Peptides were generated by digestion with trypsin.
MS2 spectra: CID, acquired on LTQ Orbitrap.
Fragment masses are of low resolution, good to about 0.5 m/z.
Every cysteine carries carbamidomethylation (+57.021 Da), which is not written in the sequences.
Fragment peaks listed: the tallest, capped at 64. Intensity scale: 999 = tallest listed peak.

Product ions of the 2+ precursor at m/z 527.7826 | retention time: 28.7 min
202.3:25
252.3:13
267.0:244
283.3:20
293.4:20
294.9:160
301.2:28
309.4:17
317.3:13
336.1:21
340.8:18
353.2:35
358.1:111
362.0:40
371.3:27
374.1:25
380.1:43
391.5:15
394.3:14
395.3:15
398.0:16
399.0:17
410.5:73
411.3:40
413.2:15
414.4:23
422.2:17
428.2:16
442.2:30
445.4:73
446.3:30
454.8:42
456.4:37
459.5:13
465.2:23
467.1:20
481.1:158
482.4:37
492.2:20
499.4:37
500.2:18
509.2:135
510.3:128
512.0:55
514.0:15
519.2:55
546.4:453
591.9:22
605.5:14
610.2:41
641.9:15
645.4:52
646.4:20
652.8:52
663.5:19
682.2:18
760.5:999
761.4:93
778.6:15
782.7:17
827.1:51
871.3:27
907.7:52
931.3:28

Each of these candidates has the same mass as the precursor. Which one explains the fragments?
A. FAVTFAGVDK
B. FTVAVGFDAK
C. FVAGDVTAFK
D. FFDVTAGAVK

D, namely FFDVTAGAVK.

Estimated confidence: very high
Peak assignments: y4 374.1, y6 546.4, y7 645.4, y8 760.5, y9 907.7, b2 294.9, b4 509.2, b5 610.2, a2 267.0, a4 481.1, y7 iso1 646.4, y8 iso1 761.4